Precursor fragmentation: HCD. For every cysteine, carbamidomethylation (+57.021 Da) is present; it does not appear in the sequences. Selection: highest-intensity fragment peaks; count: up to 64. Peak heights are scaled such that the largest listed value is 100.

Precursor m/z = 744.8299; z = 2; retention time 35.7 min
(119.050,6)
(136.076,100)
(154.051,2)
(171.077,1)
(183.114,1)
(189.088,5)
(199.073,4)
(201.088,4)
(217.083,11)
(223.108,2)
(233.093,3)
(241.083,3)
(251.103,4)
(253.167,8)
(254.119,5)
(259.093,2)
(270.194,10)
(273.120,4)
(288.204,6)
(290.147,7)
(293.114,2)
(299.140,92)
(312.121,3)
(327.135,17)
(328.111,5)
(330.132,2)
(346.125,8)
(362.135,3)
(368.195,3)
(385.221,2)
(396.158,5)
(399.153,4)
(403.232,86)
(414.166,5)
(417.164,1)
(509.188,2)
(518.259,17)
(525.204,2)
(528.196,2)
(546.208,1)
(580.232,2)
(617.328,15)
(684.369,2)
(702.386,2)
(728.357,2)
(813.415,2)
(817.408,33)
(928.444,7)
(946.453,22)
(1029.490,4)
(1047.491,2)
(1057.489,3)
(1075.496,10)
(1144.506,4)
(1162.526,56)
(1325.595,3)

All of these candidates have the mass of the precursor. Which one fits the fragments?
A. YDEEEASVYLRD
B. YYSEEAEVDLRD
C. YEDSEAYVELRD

Choice B, YYSEEAEVDLRD.

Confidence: 99%
Peak assignments: 136.076 -> imm Y, 189.088 -> internal SE-CO, 199.073 -> internal SE-H2O, 201.088 -> internal EA, 217.083 -> internal SE, 223.108 -> internal YS-CO, 233.093 -> internal YS-H2O, 241.083 -> internal EE-H2O, 251.103 -> internal YS, 259.093 -> internal EE, 270.194 -> internal LR, 273.120 -> y2-NH3, 290.147 -> y2, 299.140 -> a2, 312.121 -> internal EEA-H2O, 327.135 -> b2, 330.132 -> internal EEA, 346.125 -> internal SEE, 385.221 -> y3-H2O, 396.158 -> b3-H2O, 403.232 -> y3, 414.166 -> b3, 417.164 -> internal SEEA, 509.188 -> internal YSEE, 518.259 -> y4, 525.204 -> b4-H2O, 617.328 -> y5, 728.357 -> y6-H2O, 817.408 -> y7, 928.444 -> y8-H2O, 946.453 -> y8, 1057.489 -> y9-H2O, 1075.496 -> y9, 1144.506 -> y10-H2O, 1162.526 -> y10, 1325.595 -> y11